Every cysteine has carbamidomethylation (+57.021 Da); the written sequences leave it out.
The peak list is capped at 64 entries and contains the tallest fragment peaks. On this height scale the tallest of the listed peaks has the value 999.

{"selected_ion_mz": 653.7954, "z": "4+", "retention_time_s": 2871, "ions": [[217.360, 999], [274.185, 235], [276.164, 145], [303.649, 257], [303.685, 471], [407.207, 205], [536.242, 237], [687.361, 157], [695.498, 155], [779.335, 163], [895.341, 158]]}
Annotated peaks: y4 at 536.242; y3 at 407.207; y6 at 779.335; y2 at 276.164
Plausible peptides: {"MSNKPWEEKVTDATTDNEEMTR": "toss-up"}
Measured neutral mass: 2611.152 Da

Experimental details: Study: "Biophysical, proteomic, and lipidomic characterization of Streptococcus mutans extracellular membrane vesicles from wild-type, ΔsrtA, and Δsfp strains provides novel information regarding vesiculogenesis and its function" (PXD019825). This one is from Streptococcus mutans serotype C. Experimental condition: material: cytoplasmic membrane; medium: Terleckyj defined medium; genotype: wild type. Digestion of the proteins employed trypsin. The experiment used Q Exactive HF as its mass spectrometer.